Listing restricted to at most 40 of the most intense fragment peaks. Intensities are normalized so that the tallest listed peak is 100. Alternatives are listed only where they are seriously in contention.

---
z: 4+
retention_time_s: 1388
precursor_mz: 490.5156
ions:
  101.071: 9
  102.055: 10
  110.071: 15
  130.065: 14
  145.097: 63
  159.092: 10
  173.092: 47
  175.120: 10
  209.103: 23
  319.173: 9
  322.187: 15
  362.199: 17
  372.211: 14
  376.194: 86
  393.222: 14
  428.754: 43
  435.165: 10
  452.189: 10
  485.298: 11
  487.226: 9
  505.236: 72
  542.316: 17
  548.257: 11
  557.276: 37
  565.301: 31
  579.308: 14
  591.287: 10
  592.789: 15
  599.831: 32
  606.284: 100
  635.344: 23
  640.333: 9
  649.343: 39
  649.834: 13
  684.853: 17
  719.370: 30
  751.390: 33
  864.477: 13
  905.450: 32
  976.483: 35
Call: QAHDIPVDNIISEPVRR
Certainty: probable, 90%
Could also be: none close
Modified residues: none | Chemical formula: C84H139N27O27 | Intensity explained: 18% | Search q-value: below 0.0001 | Source protein: mannose-1-phosphate guanylyltransferase (Amuc_1192, B2URD2) | Location: 69-85 | Protein's organism: Akkermansia muciniphila | Order taken from the database: Q1-D4, I5-V7, S12-R16
Matched peaks: 428.754 y7^2+, 599.831 y10^2+, 542.316 y9^2+, 110.071 immonium H, 372.211 y6^2+, 485.298 y8^2+, 102.055 immonium E, 435.165 b4-NH3, 175.120 y1, 452.189 b4, 487.226 b9-NH3^2+, 101.071 a1
Further peaks fit a co-eluting peptide: TAIAHAWLTEGSGR, 3+, precursor 490.59. Ions: 173.092 b2, 319.173 y3, 376.194 y4, 505.236 y5, 606.284 y6, 719.370 y7, 751.390 b7, 864.477 b8, 905.450 y8, 976.483 y9

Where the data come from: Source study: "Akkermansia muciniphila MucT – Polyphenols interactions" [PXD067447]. The sample comes from Akkermansia muciniphila ATCC BAA-835. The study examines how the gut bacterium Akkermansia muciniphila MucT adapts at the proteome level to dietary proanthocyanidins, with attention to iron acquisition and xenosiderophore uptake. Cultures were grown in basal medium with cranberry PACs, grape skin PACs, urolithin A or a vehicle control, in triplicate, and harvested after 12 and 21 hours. Experimental condition: strain: MucT (ATCC BAA-835); material: cells; medium: basal medium; treatment: vehicle control; time: 21 h. The enzyme used for digestion was trypsin. Instrument: Orbitrap Exploris 480; fragmentation: HCD.